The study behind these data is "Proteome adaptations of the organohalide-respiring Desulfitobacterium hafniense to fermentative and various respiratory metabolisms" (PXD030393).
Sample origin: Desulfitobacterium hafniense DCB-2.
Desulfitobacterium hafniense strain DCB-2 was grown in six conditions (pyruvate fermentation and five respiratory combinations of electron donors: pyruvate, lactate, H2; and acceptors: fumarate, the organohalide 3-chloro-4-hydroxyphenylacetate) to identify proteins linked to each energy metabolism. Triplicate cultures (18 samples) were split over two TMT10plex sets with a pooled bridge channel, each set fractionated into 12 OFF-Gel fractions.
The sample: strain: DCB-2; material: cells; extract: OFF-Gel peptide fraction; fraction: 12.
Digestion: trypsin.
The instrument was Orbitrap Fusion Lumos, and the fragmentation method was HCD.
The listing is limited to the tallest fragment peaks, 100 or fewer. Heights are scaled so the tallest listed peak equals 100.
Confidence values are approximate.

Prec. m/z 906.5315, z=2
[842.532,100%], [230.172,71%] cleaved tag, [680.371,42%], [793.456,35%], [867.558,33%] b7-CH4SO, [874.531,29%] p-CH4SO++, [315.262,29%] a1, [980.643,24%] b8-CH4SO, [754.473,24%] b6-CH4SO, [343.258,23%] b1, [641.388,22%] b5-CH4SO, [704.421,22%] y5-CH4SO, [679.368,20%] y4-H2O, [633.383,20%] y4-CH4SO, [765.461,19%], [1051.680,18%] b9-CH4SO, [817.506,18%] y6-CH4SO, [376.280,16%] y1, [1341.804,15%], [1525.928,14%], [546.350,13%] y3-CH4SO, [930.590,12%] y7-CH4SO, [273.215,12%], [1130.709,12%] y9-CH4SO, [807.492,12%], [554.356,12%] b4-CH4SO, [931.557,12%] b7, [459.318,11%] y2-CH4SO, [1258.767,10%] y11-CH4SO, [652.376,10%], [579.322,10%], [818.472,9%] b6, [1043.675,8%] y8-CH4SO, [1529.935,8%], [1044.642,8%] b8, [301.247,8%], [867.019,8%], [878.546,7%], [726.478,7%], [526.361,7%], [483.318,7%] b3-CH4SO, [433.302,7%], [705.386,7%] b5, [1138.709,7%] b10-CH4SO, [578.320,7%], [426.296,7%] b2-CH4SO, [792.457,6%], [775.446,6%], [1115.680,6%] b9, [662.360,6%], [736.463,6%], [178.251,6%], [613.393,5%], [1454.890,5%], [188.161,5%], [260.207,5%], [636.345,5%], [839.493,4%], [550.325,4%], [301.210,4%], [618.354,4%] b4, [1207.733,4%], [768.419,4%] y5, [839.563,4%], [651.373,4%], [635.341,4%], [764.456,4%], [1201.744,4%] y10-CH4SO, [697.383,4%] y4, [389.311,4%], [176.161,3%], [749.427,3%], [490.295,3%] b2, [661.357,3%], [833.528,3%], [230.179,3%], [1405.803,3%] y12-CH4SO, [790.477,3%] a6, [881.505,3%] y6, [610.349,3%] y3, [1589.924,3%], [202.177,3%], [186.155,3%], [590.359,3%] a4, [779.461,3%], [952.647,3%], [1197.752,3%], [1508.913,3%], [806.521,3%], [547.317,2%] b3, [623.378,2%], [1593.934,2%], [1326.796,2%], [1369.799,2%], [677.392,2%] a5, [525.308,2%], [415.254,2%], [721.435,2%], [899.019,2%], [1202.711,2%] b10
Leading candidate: [TMT6plex]-LM[Oxidation]GASLLLASSM[Oxidation]K[TMT6plex] (confidence 99%)
Modifications: a TMT 6/10/11-plex tag on the N-terminus, oxidation on M2, oxidation on M12 and a TMT 6/10/11-plex tag on K13
Formula: C73[13C]8H144N16[15N]2O23S2
Error: +10.1 ppm
Matched intensity: 54%
Observed mass: 1811.048 Da
Order not fixed by the main ion series: S11-M12